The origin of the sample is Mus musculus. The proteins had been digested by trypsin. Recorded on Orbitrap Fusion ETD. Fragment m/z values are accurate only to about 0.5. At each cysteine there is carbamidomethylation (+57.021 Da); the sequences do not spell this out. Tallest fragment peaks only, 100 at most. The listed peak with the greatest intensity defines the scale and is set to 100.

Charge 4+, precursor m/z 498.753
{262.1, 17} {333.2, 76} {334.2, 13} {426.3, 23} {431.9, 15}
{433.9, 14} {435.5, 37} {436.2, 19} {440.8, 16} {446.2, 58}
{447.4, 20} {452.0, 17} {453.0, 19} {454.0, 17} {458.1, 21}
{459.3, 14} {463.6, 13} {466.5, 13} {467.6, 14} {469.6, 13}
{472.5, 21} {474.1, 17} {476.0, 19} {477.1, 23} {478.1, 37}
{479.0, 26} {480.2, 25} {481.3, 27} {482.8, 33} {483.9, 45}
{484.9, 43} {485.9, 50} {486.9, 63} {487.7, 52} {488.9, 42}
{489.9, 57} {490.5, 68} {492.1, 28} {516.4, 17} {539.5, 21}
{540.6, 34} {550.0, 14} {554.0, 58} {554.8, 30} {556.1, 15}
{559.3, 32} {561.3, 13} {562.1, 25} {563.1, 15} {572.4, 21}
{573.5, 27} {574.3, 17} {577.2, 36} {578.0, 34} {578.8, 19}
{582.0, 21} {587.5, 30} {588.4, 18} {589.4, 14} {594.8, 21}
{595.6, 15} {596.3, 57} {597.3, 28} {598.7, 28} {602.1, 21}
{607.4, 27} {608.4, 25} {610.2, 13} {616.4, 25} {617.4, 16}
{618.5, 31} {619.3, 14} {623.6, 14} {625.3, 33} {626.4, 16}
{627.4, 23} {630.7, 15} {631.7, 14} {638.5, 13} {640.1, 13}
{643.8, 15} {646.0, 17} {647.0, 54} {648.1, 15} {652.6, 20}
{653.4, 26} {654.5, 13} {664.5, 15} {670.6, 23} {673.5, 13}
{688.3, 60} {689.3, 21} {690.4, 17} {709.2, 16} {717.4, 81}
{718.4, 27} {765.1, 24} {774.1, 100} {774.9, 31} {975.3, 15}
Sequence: AMKGAGTDEGCLIEILASR, high, 99%
PTMs: only the fixed ones
Calculated mass: 1990.9816 Da
Intensity explained: 19%
Backbone bonds with an ion: 6 of 18
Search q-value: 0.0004
Species: Mus musculus
Neutral mass: 1990.983 Da
Order not fixed by the main ion series: A1-L12, S18-R19
Assignments:
ion	m/z
y2+	262.1
y3+	333.2
y4+	446.2
y4+ M+1	447.4
y5+	559.3
b12++	596.3
y6+	688.3
y6+ M+1	689.3
b14++	717.4
b15++	774.1